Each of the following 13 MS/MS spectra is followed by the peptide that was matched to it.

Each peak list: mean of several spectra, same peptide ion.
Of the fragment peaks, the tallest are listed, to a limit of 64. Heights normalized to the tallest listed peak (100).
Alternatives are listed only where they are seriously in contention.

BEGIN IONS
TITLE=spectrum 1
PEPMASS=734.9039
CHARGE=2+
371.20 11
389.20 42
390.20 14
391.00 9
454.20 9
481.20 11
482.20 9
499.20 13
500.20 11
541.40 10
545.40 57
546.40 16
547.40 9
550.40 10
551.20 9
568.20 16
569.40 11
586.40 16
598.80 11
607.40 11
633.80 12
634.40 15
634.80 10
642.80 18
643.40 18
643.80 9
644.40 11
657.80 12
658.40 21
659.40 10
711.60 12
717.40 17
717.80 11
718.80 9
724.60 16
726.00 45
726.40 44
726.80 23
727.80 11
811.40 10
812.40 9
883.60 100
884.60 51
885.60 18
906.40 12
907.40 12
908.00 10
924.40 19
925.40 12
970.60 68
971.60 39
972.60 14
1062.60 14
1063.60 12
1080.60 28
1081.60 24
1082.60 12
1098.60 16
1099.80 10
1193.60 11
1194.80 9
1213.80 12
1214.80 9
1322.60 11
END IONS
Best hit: ALADQSPQIGVLEK
Match confidence: confident, 99%
Molecular formula: C64H109N17O22
Matched peaks: 389.20: y3, 545.40: y5, 658.40: y6, 883.60: y8, 970.60: y9, 1098.60: y10, 1213.80: y11, 607.40: y11++, 371.20: b4, 499.20: b5, 586.40: b6, 811.40: b8, 1080.60: b11, 1193.60: b12, 481.20: b5-H2O, 906.40: b9-H2O, 1062.60: b11-H2O, 726.00: precursor-H2O++, 390.20: y3 13C, 546.40: y5 13C, 659.40: y6 13C, 884.60: y8 13C, 971.60: y9 13C, 1214.80: y11 13C

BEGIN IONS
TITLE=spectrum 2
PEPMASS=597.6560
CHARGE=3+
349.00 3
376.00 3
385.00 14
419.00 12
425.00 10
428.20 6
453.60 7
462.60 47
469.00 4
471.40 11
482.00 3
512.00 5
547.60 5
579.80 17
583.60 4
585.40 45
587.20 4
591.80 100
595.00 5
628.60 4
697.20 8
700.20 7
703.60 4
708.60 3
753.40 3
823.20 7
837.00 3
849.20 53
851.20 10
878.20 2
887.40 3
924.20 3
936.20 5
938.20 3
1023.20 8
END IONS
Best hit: QASVIVVASSPETFDLK
Match confidence: fairly confident, 90%
Molecular formula: C80H131N19O27
Matched peaks: 849.20: y7, 425.00: y7++, 936.20: y8, 1023.20: y9, 512.00: y9++, 547.60: y10++, 697.20: b7, 385.00: b8++, 428.20: b9++, 471.40: b10++, 708.60: b14++, 482.00: b5-NH3, 419.00: b9-H2O++, 462.60: b10-H2O++, 591.80: precursor-H2O+++

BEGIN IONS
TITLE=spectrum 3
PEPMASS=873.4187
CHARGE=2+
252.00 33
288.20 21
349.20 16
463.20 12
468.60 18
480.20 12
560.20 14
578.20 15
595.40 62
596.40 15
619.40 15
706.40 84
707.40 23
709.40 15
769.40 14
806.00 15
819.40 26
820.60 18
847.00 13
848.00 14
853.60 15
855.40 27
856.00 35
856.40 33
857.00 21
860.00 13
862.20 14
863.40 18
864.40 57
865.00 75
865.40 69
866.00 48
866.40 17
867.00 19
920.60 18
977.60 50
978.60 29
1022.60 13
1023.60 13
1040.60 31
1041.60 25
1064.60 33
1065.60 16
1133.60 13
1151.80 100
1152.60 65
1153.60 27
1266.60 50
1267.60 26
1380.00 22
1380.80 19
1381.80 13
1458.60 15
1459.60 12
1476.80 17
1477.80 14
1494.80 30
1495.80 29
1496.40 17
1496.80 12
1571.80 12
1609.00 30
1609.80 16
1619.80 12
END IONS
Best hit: HNDLDSSGTISTTELR
Match confidence: confident, 99%
Molecular formula: C70H116N22O30
Matched peaks: 288.20: y2, 619.40: y5, 706.40: y6, 819.40: y7, 920.60: y8, 977.60: y9, 1064.60: y10, 1151.80: y11, 1266.60: y12, 1380.00: y13, 1494.80: y14, 1609.00: y15, 252.00: b2, 480.20: b4, 595.40: b5, 769.40: b7, 1040.60: b10, 1458.60: b14, 1571.80: b15, 1133.60: y11-H2O, 1476.80: y14-H2O, 349.20: b3-H2O, 463.20: b4-NH3, 578.20: b5-NH3, 1022.60: b10-H2O, 1023.60: b10-NH3, 864.40: precursor-H2O++, 865.40: precursor-NH3++, 596.40: b5 13C, 707.40: y6 13C, 978.60: y9 13C, 1041.60: b10 13C, 1065.60: y10 13C, 1267.60: y12 13C, 1380.80: y13 13C, 1459.60: b14 13C, 1477.80: y14-H2O 13C, 1495.80: y14 13C, 1609.80: y15 13C

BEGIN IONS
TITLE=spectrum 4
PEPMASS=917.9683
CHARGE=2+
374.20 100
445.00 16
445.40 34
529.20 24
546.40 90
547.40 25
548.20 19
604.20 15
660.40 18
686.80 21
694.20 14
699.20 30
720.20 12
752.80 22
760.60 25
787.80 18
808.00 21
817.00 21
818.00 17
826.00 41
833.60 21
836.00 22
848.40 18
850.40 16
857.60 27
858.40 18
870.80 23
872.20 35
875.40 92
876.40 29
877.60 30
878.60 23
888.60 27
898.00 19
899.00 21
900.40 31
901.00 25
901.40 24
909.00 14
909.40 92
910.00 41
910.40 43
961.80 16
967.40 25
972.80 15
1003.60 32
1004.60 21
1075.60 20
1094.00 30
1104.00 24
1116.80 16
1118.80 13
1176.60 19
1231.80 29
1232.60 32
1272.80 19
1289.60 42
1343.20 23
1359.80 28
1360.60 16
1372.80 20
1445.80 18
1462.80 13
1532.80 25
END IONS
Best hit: LAQYQDLQDTLTAAQR
Match confidence: confident, 99%
Molecular formula: C78H127N23O28
Matched peaks: 374.20: y3, 445.40: y4, 546.40: y5, 760.60: y7, 875.40: y8, 1003.60: y9, 1116.80: y10, 1231.80: y11, 1359.80: y12, 826.00: y14++, 604.20: b5, 1075.60: b9, 1176.60: b10, 1289.60: b11, 1532.80: b14, 857.60: y8-H2O, 1272.80: b11-NH3, 1372.80: b12-H2O, 909.40: precursor-H2O++, 547.40: y5 13C, 858.40: y8-H2O 13C, 876.40: y8 13C, 1004.60: y9 13C

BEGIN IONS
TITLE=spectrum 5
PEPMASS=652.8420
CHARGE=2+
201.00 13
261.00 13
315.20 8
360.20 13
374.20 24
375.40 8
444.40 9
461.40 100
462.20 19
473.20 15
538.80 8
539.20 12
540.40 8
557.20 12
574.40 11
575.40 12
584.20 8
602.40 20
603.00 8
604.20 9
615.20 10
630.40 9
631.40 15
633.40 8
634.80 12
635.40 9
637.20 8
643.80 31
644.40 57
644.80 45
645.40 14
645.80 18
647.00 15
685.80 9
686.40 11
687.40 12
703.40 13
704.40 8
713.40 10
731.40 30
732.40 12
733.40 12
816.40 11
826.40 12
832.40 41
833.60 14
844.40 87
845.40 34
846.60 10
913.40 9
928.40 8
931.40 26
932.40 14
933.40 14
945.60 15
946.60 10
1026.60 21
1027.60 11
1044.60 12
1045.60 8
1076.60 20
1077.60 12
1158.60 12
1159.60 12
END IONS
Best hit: DIMLEELSLNK
Match confidence: confident, 99%
Molecular formula: C56H97N13O20S
Matched peaks: 261.00: y2, 374.20: y3, 461.40: y4, 574.40: y5, 703.40: y6, 832.40: y7, 945.60: y8, 1076.60: y9, 538.80: y9++, 360.20: b3, 473.20: b4, 602.40: b5, 731.40: b6, 844.40: b7, 931.40: b8, 1044.60: b9, 1158.60: b10, 686.40: y6-NH3, 928.40: y8-NH3, 584.20: b5-H2O, 713.40: b6-H2O, 826.40: b7-H2O, 913.40: b8-H2O, 1026.60: b9-H2O, 201.00: a2, 643.80: precursor-H2O++, 644.80: precursor-NH3++, 375.40: y3 13C, 462.20: y4 13C, 732.40: b6 13C, 833.60: y7 13C, 845.40: b7 13C, 932.40: b8 13C, 946.60: y8 13C, 1027.60: b9-H2O 13C, 1045.60: b9 13C, 1077.60: y9 13C

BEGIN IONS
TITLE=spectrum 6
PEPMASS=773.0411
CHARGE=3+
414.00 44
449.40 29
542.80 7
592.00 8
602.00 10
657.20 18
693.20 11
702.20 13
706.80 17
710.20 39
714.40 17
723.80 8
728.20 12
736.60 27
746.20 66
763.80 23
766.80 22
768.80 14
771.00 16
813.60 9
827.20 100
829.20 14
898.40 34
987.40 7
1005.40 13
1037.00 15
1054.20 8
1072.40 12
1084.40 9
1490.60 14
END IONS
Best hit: AQMTSSSVNVEVDAAPQQDLAR
Match confidence: fairly confident, 90%
Molecular formula: C94H157N29O37S
Matched peaks: 827.20: y7, 898.40: y8, 1084.40: y10, 542.80: y10++, 592.00: y11++, 657.20: y12++, 706.80: y13++, 763.80: y14++, 693.20: b7, 1005.40: b10, 710.20: b14++, 1490.60: b15, 746.20: b15++, 1072.40: b21++, 987.40: b10-H2O, 414.00: y7++ or b4-H2O

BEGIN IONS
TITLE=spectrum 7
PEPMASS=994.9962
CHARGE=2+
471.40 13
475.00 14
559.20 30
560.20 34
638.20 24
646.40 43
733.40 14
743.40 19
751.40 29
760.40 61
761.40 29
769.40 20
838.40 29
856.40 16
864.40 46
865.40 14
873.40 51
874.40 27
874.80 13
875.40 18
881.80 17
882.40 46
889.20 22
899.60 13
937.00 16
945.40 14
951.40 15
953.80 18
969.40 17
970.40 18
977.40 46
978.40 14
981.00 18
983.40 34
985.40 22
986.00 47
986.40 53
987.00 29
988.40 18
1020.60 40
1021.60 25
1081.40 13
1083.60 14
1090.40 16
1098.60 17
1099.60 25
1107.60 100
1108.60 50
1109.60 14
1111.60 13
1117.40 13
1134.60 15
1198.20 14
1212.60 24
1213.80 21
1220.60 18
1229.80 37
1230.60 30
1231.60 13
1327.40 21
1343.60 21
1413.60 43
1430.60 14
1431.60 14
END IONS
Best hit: ETFDYLLSFLNSPDSIK
Match confidence: fairly confident, 90%
Molecular formula: C92H137N19O30
Matched peaks: 559.20: y5, 646.40: y6, 760.40: y7, 873.40: y8, 1020.60: y9, 1107.60: y10, 1220.60: y11, 769.40: b6, 882.40: b7, 969.40: b8, 1343.60: b11, 1430.60: b12, 743.40: y7-NH3, 638.20: b5-H2O, 751.40: b6-H2O, 864.40: b7-H2O, 951.40: b8-H2O, 1098.60: b9-H2O, 986.40: precursor-H2O++, 761.40: y7 13C, 865.40: b7-H2O 13C, 874.40: y8 13C, 1021.60: y9 13C, 1108.60: y10 13C, 1431.60: b12 13C

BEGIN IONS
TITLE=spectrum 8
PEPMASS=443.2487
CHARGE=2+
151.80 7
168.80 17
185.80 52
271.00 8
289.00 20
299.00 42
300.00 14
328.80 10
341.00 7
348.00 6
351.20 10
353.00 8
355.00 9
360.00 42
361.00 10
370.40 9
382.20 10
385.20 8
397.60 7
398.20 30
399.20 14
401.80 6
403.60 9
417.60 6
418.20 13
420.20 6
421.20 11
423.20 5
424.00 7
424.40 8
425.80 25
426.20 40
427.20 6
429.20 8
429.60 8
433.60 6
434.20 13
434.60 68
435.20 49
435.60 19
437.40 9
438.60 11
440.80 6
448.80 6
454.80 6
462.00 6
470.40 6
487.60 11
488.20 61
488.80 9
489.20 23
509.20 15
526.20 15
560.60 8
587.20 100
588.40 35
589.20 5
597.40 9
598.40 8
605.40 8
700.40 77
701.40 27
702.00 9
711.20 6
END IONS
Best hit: GQIVQANR
Match confidence: confident, 99%
Molecular formula: C36H64N14O12
Matched peaks: 289.00: y2, 360.00: y3, 488.20: y4, 587.20: y5, 700.40: y6, 185.80: b2, 299.00: b3, 398.20: b4, 526.20: b5, 597.40: b6, 711.20: b7, 168.80: b2-NH3, 509.20: b5-NH3, 434.20: precursor-H2O++, 361.00: y3 13C, 701.40: y6 13C

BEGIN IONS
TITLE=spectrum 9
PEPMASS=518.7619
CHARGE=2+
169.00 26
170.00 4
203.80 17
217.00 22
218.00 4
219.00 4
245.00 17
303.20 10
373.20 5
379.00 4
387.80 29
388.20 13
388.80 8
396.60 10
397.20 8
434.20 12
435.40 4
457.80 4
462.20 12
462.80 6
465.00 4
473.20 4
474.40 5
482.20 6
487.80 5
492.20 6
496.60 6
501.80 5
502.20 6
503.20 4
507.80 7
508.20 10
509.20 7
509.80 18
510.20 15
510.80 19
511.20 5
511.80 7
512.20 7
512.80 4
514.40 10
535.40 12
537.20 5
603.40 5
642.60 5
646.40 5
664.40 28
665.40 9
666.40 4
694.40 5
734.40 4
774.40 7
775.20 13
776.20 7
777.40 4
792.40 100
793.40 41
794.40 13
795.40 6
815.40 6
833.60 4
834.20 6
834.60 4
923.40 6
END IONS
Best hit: LMQETMVGK
Match confidence: confident, 99%
Molecular formula: C43H77N11O14S2
Matched peaks: 303.20: y3, 434.20: y4, 535.40: y5, 664.40: y6, 792.40: y7, 396.60: y7++, 923.40: y8, 462.20: y8++, 245.00: b2, 373.20: b3, 502.20: b4, 603.40: b5, 734.40: b6, 646.40: y6-H2O, 774.40: y7-H2O, 387.80: y7-H2O++, 815.40: b7-H2O, 217.00: a2, 509.80: precursor-H2O++, 435.40: y4 13C, 665.40: y6 13C, 793.40: y7 13C

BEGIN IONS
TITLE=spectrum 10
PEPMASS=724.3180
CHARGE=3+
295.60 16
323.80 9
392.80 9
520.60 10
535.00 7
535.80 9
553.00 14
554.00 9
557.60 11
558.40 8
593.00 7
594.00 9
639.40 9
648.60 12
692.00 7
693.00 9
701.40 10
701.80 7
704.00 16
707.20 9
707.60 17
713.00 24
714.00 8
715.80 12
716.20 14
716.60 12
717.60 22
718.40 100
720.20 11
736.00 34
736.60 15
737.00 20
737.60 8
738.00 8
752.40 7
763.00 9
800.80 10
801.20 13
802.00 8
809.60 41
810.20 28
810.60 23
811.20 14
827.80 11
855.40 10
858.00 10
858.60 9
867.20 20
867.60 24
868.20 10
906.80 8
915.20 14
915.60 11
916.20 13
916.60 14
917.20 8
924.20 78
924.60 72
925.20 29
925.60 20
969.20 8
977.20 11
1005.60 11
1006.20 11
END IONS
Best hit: C[Carbamidomethyl]YNDFGTQAHTNQIQSMR
Match confidence: confident, 99%
Molecular formula: C89H135N29O31S2
Matched peaks: 736.00: y13++, 809.60: y14++, 867.60: y15++, 924.20: y16++, 1006.20: y17++, 648.60: b11++ or y11-H2O++, 718.40: precursor-H2O+++

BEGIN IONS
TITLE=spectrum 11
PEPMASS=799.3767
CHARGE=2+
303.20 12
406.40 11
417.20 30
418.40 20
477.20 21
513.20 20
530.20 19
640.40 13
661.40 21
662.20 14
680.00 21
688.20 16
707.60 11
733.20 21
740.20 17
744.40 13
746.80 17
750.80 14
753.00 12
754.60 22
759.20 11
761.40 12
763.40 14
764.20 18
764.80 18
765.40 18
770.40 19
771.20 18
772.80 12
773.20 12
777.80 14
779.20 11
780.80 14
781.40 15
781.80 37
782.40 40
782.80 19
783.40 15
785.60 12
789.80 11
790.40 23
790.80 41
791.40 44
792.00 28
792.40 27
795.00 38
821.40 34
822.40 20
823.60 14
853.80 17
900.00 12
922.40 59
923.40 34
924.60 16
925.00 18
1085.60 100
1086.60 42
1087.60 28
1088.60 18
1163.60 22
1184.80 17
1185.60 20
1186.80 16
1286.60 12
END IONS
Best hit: APGSTVYTC[Carbamidomethyl]MLNQR
Match confidence: confident, 99%
Molecular formula: C66H108N20O22S2
Matched peaks: 303.20: y2, 417.20: y3, 530.20: y4, 661.40: y5, 821.40: y6, 922.40: y7, 1085.60: y8, 513.20: b6, 1163.60: b11-H2O, 790.80: precursor-H2O++, 822.40: y6 13C, 923.40: y7 13C, 1086.60: y8 13C

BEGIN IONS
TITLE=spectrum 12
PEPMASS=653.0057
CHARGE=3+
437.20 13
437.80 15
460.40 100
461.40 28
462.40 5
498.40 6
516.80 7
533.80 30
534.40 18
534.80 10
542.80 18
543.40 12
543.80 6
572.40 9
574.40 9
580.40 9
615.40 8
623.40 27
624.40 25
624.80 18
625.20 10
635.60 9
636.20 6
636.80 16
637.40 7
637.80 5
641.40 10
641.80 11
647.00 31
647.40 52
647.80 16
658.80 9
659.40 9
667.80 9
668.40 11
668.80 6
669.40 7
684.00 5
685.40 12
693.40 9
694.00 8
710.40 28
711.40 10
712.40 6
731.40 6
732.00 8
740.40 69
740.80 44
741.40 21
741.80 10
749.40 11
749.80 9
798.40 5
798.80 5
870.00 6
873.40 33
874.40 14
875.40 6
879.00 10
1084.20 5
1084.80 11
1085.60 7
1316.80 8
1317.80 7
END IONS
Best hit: LSSVGGAILQSAYSYPTSR
Match confidence: fairly confident, 90%
Molecular formula: C86H137N23O29
Matched peaks: 460.40: y4, 623.40: y5, 710.40: y6, 873.40: y7, 580.40: y10++, 636.80: y11++, 879.00: y17++, 572.40: b7, 685.40: b8, 1084.80: b12, 542.80: b12++, 624.80: b13++, 667.80: b14++, 749.40: b15++, 870.00: y17-H2O++, 498.40: b11-H2O++, 533.80: b12-H2O++, 615.40: b13-H2O++, 1316.80: b14-H2O, 740.40: b15-H2O++, 693.40: y12++ or y6-NH3, 647.40: precursor-H2O+++, 461.40: y4 13C, 711.40: y6 13C, 874.40: y7 13C, 1317.80: b14-H2O 13C

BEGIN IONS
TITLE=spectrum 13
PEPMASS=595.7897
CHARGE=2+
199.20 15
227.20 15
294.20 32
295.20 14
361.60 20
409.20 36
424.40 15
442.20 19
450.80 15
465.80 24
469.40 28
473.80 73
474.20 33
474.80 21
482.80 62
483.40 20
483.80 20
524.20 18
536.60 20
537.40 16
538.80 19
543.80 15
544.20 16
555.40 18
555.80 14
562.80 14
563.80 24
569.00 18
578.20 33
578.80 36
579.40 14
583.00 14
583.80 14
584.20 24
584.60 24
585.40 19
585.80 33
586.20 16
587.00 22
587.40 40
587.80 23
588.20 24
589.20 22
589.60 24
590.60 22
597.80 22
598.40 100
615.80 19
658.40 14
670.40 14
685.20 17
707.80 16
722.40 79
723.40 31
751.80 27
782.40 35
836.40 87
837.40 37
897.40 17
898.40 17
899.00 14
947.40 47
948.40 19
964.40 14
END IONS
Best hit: ILQNPTDDM[Oxidation]K
Match confidence: confident, 99%
Molecular formula: C49H83N13O19S
Matched peaks: 294.20: y2, 409.20: y3, 524.20: y4, 722.40: y6, 836.40: y7, 964.40: y8, 482.80: y8++, 227.20: b2, 469.40: b4, 782.40: b7, 897.40: b8, 199.20: a2, 723.40: y6 13C, 837.40: y7 13C

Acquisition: Sampled organism(s): Danio rerio. The data were collected using CID fragmentation. Low-resolution MS/MS; allow 0.5 m/z on fragment masses.